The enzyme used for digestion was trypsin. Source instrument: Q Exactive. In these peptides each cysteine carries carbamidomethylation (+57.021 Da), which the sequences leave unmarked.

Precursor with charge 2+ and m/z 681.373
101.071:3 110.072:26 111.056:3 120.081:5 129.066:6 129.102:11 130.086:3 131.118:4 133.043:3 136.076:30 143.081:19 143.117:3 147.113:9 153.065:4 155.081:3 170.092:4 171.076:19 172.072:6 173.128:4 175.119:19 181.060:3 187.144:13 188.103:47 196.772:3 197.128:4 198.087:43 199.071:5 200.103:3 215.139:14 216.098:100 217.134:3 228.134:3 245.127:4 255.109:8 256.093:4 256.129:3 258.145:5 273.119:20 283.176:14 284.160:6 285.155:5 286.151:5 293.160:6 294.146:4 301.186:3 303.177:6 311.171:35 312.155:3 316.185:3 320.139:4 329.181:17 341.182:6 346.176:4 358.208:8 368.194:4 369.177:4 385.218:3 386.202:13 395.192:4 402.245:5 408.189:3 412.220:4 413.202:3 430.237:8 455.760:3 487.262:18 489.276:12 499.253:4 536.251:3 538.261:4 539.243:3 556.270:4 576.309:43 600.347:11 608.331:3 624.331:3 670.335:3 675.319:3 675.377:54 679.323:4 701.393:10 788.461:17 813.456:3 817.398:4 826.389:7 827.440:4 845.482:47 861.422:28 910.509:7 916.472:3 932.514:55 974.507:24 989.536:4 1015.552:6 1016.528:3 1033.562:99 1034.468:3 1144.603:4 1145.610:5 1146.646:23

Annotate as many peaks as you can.
175.119 y1 +R
303.177 y2 +Q
402.245 y3 +V
489.276 y4 +S
576.309 y5 +S
675.377 y6 +V
788.461 y7 +I
845.482 y8 +G
932.514 y9 +S
1033.562 y10 +T
1146.646 y11 +I
216.098 b2 +NT
329.181 b3 +I
286.151 y2-NH3
385.218 y3-NH3
1015.552 y10-H2O
1016.528 y10-NH3
198.087 b2-H2O
199.071 b2-NH3
311.171 b3-H2O
312.155 b3-NH3
412.220 b4-H2O
413.202 b4-NH3
499.253 b5-H2O
556.270 b6-H2O
670.335 b7-NH3
188.103 a2
301.186 a3
187.144 int TI-CO
197.128 int TI-H2O
215.139 int TI
228.134 int VQ
258.145 int SGI
316.185 int TIT
101.071 imm(Q)

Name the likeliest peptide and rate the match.
NTITSGIVSSVQR, 0.99
Further peaks fit a co-eluting peptide: NTGIICTIGPASR (2+, m/z 680.36): b3 273.119, b4 386.202, y4 430.237, y5 487.262, y6 600.347, y7 701.393, y8 861.422, y9 974.507